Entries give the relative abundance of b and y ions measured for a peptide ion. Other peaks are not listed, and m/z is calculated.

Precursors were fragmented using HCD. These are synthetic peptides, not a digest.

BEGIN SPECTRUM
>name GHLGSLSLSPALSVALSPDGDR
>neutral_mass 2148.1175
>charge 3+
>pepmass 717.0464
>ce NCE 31
# M/Z|intensity|Ion
175.119|1.00|y1
195.088|0.10|b2
280.127|0.19|y5^2+
323.643|0.04|y6^2+
347.167|0.78|y3
365.193|0.05|b4
415.704|0.05|y8^2+
462.194|0.11|y4
559.247|0.37|y5
565.309|0.03|b6
567.319|0.05|b12^2+
646.279|0.78|y6
649.341|0.16|y13^2+
652.341|0.17|b7
660.370|0.22|b14^2+
759.363|0.83|y7
765.425|0.33|b8
830.400|0.89|y8
852.457|0.30|b9
929.469|0.37|y9
930.497|0.12|b20^2+
1016.501|0.61|y10
1020.547|0.12|b11
1133.631|0.24|b12
1220.663|0.03|b13
1297.675|0.07|y13
1390.769|0.07|b15
END SPECTRUM

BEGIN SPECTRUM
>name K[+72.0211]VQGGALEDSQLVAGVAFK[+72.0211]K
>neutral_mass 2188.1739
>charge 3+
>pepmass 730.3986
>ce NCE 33
# M/Z|intensity|Ion
147.113|0.48|y1
283.171|0.22|y4^2+
300.192|0.19|b2
347.229|0.47|y2
363.711|0.06|b7^2+
428.232|0.06|b8^2+
428.250|0.18|b3
485.272|0.05|b4
485.746|0.14|b9^2+
494.297|0.36|y3
529.262|0.14|b10^2+
542.293|0.08|b5
565.334|0.39|y4
593.291|0.08|b11^2+
613.330|0.40|b6
649.833|0.13|b12^2+
664.403|0.13|y5
721.424|0.83|y6
726.414|0.44|b7
792.461|1.00|y7
855.457|0.31|b8
891.530|0.58|y8
970.484|0.25|b9
1004.614|0.18|y9
1057.516|0.09|b10
1132.672|0.04|y10
1185.575|0.34|b11
1298.659|0.08|b12
END SPECTRUM

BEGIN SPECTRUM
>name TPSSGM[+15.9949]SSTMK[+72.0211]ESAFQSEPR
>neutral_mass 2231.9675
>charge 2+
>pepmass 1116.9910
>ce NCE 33
# M/Z|intensity|Ion
175.119|0.53|y1
199.108|0.08|b2
272.172|0.65|y2
488.246|0.22|y4
616.305|0.16|y5
763.373|0.12|y6
834.410|0.26|y7
921.442|0.27|y8
1050.485|0.24|y9
1066.467|1.00|y19^2+
1250.601|0.36|y10
1381.642|0.13|y11
1399.572|0.28|b13
END SPECTRUM

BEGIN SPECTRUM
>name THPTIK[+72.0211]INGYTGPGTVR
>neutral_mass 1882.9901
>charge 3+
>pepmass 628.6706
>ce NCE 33
# M/Z|intensity|Ion
175.119|0.28|y1
239.114|0.59|b2
265.158|0.21|y5^2+
274.187|0.04|y2
293.669|0.05|y6^2+
336.167|0.01|b3
344.193|0.02|y7^2+
375.235|0.03|y3
375.711|0.18|b6^2+
432.253|0.15|b7^2+
432.257|0.15|y4
437.214|0.06|b4
489.274|0.02|b8^2+
517.785|0.09|b9^2+
529.309|0.43|y5
550.298|0.12|b5
586.331|0.69|y6
687.378|1.00|y7
726.878|0.03|b13^2+
750.414|0.43|b6
755.388|0.25|b14^2+
850.442|0.17|y8
863.499|0.16|b7
907.463|0.33|y9
977.541|0.06|b8
1021.506|0.30|y10
1034.563|0.19|b9
1134.590|0.08|y11
1197.626|0.04|b10
1334.706|0.01|y12
END SPECTRUM

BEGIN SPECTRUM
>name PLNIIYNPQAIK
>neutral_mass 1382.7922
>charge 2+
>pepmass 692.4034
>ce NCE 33
# M/Z|intensity|Ion
147.113|0.21|y1
211.144|0.44|b2
260.197|0.05|y2
325.187|1.00|b3
331.234|0.08|y3
438.271|0.30|b4
551.355|0.05|b5
556.345|0.63|y5
670.388|0.20|y6
714.419|0.02|b6
828.461|0.05|b7
833.452|0.55|y7
946.536|0.56|y8
1059.620|0.18|y9
1173.663|0.42|y10
1286.747|0.11|y11
END SPECTRUM

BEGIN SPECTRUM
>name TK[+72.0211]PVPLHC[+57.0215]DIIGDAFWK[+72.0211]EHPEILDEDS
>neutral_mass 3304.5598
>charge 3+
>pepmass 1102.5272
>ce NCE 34
# M/Z|intensity|Ion
106.050|0.07|y1
221.077|0.24|y2
302.171|1.00|b2
399.224|0.21|b3
917.410|0.28|y8
1383.627|0.15|y11
1569.707|0.12|y12
1716.775|0.14|y13
END SPECTRUM

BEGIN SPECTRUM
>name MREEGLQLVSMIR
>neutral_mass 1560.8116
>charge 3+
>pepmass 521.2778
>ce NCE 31
# M/Z|intensity|Ion
175.119|1.00|y1
288.203|0.15|y2
358.673|0.01|b6^2+
419.243|0.18|y3
422.703|0.18|b7^2+
479.245|0.35|b8^2+
480.289|0.09|y8^2+
506.276|0.60|y4
546.234|0.03|b4
573.321|0.05|y10^2+
603.255|0.56|b5
605.344|0.59|y5
716.340|0.47|b6
718.428|0.60|y6
844.398|0.47|b7
957.482|0.24|b8
END SPECTRUM

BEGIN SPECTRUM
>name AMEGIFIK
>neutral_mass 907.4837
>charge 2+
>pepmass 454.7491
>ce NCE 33
# M/Z|intensity|Ion
147.113|0.90|y1
203.085|0.43|b2
260.197|0.59|y2
407.265|0.53|y3
419.231|0.33|y7^2+
577.371|0.63|y5
706.413|1.00|y6
837.454|0.12|y7
END SPECTRUM

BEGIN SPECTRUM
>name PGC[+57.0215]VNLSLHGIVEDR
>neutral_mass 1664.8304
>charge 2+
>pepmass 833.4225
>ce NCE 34
# M/Z|intensity|Ion
155.081|0.07|b2
175.119|0.37|y1
290.146|0.24|y2
315.112|0.68|b3
413.214|0.03|y7^2+
414.181|0.21|b4
419.188|0.11|y3
513.272|0.03|y9^2+
518.256|0.20|b10^2+
518.257|0.20|y4
528.224|0.23|b5
569.814|0.01|y10^2+
626.836|0.03|y11^2+
631.341|0.07|y5
641.308|0.14|b6
676.370|0.04|y12^2+
688.362|0.58|y6
728.340|0.06|b7
756.385|0.07|y13^2+
784.896|0.08|y14^2+
825.421|0.76|y7
841.424|0.03|b8
938.505|0.41|y8
978.483|0.11|b9
1025.537|1.00|y9
1035.504|0.09|b10
1138.621|0.38|y10
1148.588|0.08|b11
1247.656|0.03|b12
1252.664|0.71|y11
1351.733|0.22|y12
1376.699|0.03|b13
1491.726|0.05|b14
1511.763|0.03|y13
1568.785|0.06|y14
END SPECTRUM

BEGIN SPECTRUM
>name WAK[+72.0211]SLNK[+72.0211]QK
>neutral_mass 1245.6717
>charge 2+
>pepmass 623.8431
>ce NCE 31
# M/Z|intensity|Ion
147.113|0.26|y1
258.124|0.42|b2
275.171|0.18|y2
458.240|0.29|b3
475.287|0.14|y3
486.761|0.04|b7^2+
495.285|0.08|y7^2+
589.330|0.22|y4
702.414|0.18|y5
789.446|1.00|y6
972.515|0.08|b7
989.563|0.43|y7
1060.600|0.36|y8
END SPECTRUM